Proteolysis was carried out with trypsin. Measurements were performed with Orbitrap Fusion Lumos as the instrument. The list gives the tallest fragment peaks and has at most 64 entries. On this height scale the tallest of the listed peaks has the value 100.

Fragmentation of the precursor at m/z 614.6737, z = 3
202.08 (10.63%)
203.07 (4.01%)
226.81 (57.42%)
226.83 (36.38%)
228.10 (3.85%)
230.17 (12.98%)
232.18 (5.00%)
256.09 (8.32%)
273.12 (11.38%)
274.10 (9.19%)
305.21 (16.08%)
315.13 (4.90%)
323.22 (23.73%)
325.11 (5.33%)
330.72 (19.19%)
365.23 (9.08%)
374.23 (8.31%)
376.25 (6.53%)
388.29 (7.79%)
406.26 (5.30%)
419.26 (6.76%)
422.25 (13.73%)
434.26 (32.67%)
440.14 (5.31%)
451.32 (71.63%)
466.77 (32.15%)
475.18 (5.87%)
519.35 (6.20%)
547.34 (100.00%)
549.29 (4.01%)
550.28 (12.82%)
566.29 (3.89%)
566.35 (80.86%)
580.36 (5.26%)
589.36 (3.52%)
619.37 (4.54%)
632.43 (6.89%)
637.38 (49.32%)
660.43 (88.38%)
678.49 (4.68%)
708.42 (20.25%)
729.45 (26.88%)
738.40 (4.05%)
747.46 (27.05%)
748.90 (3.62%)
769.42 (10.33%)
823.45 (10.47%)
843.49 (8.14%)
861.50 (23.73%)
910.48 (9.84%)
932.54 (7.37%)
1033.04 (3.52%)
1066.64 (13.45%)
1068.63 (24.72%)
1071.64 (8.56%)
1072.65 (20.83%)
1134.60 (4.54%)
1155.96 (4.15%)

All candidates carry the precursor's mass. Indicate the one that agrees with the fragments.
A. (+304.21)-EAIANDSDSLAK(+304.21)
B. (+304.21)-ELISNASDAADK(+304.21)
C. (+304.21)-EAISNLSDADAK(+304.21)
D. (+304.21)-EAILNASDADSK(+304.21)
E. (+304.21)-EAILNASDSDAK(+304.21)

The answer is B. b and y ions matched in the spectrum: 3 for A, 13 for B, 8 for C, 2 for D and 3 for E.

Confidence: almost certain
Identified fragments:
- b2, 547.34
- b3, 660.43
- y2, 566.35
- y1, 451.32
- y3, 637.38
- b1, 434.26
- b4, 747.46
- b4-H2O, 729.45
- b5, 861.50
- y4, 708.42
- intact tag, 305.21
- internal SNA, 273.12
- internal SN, 202.08
- y5, 823.45
- y6, 910.48
- internal ASD, 274.10
- internal ASD-H2O, 256.09
- b5-H2O, 843.49
- b6, 932.54
- a3, 632.43
- a2, 519.35
- a1, 406.26
- y3-H2O, 619.37
- b8, 1134.60
- internal SD, 203.07